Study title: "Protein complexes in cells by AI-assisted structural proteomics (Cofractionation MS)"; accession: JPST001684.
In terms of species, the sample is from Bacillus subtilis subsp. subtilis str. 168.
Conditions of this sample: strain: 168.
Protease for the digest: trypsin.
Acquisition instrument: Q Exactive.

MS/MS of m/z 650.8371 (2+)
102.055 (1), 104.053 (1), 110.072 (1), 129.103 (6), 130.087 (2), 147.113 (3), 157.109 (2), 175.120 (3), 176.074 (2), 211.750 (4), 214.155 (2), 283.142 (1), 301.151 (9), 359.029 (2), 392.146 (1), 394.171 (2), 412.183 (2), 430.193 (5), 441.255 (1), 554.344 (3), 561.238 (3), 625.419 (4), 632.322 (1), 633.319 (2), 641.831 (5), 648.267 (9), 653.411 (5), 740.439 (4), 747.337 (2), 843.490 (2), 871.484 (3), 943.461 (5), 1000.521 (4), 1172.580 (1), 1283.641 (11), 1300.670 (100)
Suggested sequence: RQGVLVSMEN(-17.03)GK, 75%
Observed mass: 1299.660 Da
Matched peaks: 102.055 imm. E, 104.053 imm. M, 129.103 y1-H2O, 130.087 y1-NH3, 147.113 y1, 283.142 y3-H2O, 301.151 y3, 412.183 y4-H2O, 430.193 y4, 441.255 b4, 554.344 b5, 561.238 y5, 625.419 a6, 641.831 parent-H2O^2+, 648.267 y6, 653.411 b6, 740.439 b7, 747.337 y7, 843.490 a8, 871.484 b8, 1000.521 b9, 1300.670 parent